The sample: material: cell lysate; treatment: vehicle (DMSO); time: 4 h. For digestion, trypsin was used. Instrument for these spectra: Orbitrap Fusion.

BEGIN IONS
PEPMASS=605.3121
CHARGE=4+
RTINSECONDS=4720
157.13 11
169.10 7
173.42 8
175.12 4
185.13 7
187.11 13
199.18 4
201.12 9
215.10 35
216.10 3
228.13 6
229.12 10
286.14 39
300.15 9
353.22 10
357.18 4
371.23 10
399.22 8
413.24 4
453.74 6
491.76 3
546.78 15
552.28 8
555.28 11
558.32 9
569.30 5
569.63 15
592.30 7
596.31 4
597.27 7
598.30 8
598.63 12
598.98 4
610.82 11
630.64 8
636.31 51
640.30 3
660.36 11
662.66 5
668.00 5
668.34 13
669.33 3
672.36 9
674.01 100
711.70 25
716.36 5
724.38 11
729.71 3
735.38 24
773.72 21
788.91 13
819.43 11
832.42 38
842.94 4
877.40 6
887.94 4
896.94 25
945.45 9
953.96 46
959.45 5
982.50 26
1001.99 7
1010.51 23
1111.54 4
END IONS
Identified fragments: 175.12 = y1 | 453.74 = y7^2 | 546.78 = y9^2 | 610.82 = y10^2 | 660.36 = y11^2 | 724.38 = y12^2 | 788.91 = y13^2 | 832.42 = y14^2 | 555.28 = y14^3 | 896.94 = y15^2 | 598.30 = y15^3 | 953.96 = y16^2 | 636.31 = y16^3 | 1010.51 = y17^2 | 674.01 = y17^3 | 711.70 = y18^3 | 735.38 = y19^3 | 773.72 = y20^3 | 215.10 = b2 | 286.14 = b3 | 399.22 = b4 | 887.94 = y15-H2O^2 | 945.45 = y16-NH3^2 | 1001.99 = y17-NH3^2 | 187.11 = a2 | 371.23 = a4 | 157.13 = internal AI-CO | 185.13 = internal AI | 228.13 = internal LN | 300.15 = internal DAI | 357.18 = internal LNE | 413.24 = internal DAIL | 598.63 = y15^3 M+1
Peptide matches:
1. VDAILNESEQVKGETFRPTER: 99%
Precursor mass error: +0.3 ppm
Bonds covered: 14 of 20
Measured neutral mass: 2417.219 Da
Residues the ladder does not order: G13-E14, T15-E20